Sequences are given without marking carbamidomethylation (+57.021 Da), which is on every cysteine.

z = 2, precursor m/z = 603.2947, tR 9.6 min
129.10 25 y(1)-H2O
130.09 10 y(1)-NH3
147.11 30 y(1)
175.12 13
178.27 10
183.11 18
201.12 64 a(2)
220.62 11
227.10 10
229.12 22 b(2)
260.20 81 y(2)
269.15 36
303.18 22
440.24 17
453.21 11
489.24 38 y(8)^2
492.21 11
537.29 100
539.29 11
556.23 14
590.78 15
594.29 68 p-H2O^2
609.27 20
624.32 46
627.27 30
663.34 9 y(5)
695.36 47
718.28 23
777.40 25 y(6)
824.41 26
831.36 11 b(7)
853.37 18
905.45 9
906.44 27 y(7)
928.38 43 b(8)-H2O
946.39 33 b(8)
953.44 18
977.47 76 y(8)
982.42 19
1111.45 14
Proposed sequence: EVAENCKDIK (confidence 99%)
Mods: only the fixed ones; Calculated mass: 1204.5758 Da; Precursor mass error: -0.8 ppm; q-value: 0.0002; From protein: Isocitrate dehydrogenase [NAD] subunit alpha, mitochondrial (Idh3a, Q9D6R2); Organism: Mus musculus; Precursor neutral mass: 1204.575 Da; Residues whose order the peaks leave open: E1-V2, C6-K7

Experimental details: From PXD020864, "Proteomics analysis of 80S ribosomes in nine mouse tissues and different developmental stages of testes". Material from Mus musculus was analysed. Sample conditions: material: brain; time: adult; extract: 80S ribosome (monosome) proteins. Proteins were subjected to digestion with trypsin. For these measurements the instrument was Orbitrap Fusion Lumos and fragmentation was done by HCD.